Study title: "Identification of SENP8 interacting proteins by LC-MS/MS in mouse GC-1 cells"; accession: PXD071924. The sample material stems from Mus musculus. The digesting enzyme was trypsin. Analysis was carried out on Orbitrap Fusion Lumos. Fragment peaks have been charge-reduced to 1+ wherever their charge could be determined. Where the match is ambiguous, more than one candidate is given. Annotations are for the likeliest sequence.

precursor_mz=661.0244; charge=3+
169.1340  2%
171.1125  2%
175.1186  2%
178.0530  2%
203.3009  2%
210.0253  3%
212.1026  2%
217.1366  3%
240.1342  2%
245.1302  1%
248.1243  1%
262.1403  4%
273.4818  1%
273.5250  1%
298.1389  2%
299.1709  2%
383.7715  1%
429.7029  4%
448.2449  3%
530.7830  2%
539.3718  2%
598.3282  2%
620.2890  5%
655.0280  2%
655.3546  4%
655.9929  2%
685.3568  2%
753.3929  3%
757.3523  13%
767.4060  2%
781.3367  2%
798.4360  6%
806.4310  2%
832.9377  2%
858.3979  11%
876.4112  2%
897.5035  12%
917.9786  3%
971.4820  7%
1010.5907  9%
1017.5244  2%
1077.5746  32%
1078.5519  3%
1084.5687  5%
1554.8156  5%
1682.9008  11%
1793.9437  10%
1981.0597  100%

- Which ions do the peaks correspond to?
  262.14 (y2) | 448.24 (y4) | 620.29 (y6) | 757.35 (y7) | 858.40 (y8) | 429.70 (y8^2) | 971.48 (y9) | 1084.57 (y10) | 1554.82 (y14) | 1682.90 (y15) | 171.11 (b2) | 299.17 (b3) | 685.36 (b6) | 798.44 (b7) | 897.50 (b8) | 1010.59 (b9) | 767.41 (b14^2) | 917.98 (b17^2) | 832.94 (y15-18^2) | 1793.94 (y16-17) | 655.03 (parent-18^3) | 655.35 (parent-17^3) | 1981.06 (parent)

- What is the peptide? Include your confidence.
  GLQKEEIVLLTHGDSVDK
Estimated probability: 99%
Alternatives: none

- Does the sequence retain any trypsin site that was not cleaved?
  1 left uncut: after K4.

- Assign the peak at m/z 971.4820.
  m/z 971.4820: y9, the last 9 residues (LTHGDSVDK), charge 1+.

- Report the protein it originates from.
  GMP synthase [glutamine-hydrolyzing] (Gmps, Q3THK7), residues 142 to 159.